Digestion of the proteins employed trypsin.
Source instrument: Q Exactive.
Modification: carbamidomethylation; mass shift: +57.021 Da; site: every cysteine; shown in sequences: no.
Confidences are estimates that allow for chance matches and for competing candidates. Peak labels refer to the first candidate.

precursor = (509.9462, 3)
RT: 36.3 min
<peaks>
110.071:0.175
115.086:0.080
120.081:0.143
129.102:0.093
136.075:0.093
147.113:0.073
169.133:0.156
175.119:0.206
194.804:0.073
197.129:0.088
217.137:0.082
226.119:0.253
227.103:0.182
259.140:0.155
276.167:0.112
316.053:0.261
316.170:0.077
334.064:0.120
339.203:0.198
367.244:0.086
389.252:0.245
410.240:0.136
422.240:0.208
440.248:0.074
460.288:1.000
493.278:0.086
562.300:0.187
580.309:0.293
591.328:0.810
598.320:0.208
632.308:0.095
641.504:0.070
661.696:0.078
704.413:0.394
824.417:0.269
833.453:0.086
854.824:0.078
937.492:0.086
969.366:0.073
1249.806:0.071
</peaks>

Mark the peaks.
* 175.119 = y(1) +R
* 276.167 = y(2) +T
* 389.252 = y(3) +L
* 460.288 = y(4) +A
* 591.328 = y(5) +M
* 704.413 = y(6) +L
* 833.453 = y(7) +E
* 410.240 = b(4)
* 598.320 = b(6) +TS
* 824.417 = b(8) +PE
* 937.492 = b(9) +L
* 259.140 = y(2)-NH3
* 493.278 = b(5)-H2O
* 580.309 = b(6)-H2O
* 226.119 = int PQ
* 227.103 = int PE
* 316.170 = int LMA
* 339.203 = int PQL
* 440.248 = int PQLT

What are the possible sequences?
APQLTSPELMALTR
Certainty: high, 99%

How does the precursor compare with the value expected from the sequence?
m/z calculated: 509.9448. Resulting error: +2.7 ppm.

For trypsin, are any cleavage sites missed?
Zero missed sites.

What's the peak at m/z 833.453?
m/z 833.453, ion y(7), the last 7 residues (ELMALTR), charge 1+.